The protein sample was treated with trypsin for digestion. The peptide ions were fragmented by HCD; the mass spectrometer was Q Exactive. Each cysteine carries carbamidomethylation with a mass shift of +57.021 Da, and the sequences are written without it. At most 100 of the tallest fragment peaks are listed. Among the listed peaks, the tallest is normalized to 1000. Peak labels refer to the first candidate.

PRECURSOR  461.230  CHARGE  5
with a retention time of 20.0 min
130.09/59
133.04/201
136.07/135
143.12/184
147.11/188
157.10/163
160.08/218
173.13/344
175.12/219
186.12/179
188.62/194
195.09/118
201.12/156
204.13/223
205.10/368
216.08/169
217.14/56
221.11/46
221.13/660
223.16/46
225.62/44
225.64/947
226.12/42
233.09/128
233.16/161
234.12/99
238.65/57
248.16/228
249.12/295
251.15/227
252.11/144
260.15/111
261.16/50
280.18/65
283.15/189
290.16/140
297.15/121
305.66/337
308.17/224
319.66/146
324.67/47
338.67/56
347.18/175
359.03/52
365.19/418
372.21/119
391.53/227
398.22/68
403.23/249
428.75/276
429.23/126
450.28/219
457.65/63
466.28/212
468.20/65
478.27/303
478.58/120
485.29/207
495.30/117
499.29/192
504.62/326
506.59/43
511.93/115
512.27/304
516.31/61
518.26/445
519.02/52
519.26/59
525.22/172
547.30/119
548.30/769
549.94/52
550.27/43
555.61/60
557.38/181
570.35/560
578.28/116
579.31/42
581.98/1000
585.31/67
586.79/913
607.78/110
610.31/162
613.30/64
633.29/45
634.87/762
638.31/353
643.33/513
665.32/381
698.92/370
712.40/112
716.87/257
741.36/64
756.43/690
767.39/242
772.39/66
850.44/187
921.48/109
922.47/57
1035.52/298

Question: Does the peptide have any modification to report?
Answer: No modifications to list.

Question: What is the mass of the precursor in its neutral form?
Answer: A neutral mass of 2301.114 Da follows from (m/z − 1.00728) × 5.

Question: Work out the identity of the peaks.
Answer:
130.09	y1-17
133.04	immonium C(cam)
143.12	a2
147.11	y1
186.12	y2-18
204.13	y2
280.18	a3
290.16	b3-18
308.17	b3
319.66	b6^2+
347.18	b4-18
365.19	b4
391.53	y11^3+
398.22	int(FLH)
403.23	y4
429.23	y12^3+
450.28	a5
468.20	int(HGIC)
478.27	b5
511.93	y14^3+
518.26	y5
555.61	y15^3+
578.28	y11-17^2+
586.79	y11^2+
610.31	a6
638.31	b6
643.33	y12^2+
665.32	y6
716.87	y13^2+
767.39	y14^2+
850.44	y8
921.48	y9
1035.52	y10

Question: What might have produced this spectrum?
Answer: GLHGICMTFLHNAGKFDAQGK, 99%

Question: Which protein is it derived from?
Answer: Stanniocalcin-2 (STC2, O76061), residues 80 to 100.